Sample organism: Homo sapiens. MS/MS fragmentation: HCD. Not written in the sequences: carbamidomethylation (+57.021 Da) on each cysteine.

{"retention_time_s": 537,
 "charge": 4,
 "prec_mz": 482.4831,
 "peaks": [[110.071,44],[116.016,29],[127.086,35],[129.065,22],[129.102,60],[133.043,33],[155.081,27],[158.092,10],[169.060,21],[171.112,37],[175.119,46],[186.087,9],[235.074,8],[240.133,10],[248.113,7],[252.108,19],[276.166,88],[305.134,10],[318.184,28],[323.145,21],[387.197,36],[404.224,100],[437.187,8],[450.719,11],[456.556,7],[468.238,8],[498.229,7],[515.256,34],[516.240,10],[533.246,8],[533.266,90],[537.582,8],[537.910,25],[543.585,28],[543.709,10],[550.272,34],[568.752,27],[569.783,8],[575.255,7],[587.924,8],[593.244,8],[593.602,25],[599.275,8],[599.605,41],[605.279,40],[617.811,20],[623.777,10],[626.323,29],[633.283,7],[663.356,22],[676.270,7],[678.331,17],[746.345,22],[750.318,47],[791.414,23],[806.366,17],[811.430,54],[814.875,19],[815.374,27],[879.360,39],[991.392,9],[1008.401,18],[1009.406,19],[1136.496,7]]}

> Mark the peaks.
175.119 y1 +R, 276.166 y2 +T, 404.224 y3 +Q, 533.266 y4 +E, 750.318 y6 +GC, 879.360 y7 +E, 1008.401 y8 +E, 1136.496 y9 +K, 568.752 y9²⁺, 746.345 y12²⁺ +NLQ, 814.875 y13²⁺ +H, 543.585 y13³⁺, 605.279 y15³⁺ +GQ, 171.112 b2 +LG, 550.272 b5 +QHN, 663.356 b6 +L, 791.414 b7 +Q, 617.811 b11²⁺, 158.092 y1-NH3, 387.197 y3-NH3, 515.256 y4-H2O, 516.240 y4-NH3, 676.270 y5-NH3, 623.777 y10-H2O²⁺, 806.366 y13-NH3²⁺, 533.246 b5-NH3, 186.087 GQ internal, 252.108 HN internal, 323.145 GQH internal, 437.187 GQHN internal, 110.071 immonium H, 133.043 immonium C(cam), 815.374 y13²⁺+i, 1009.406 y8+i

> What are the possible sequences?
LGQHNLQKEEGCEQTR (confidence 99%)

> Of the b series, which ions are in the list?
b2, b5, b6, b7 and b11.

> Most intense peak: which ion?
The peak at m/z 404.224 belongs to y3, i.e. the last 3 residues (QTR), charge 1+.

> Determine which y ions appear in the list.
y1, y2, y3, y4, y6, y7, y8, y9, y12, y13 and y15.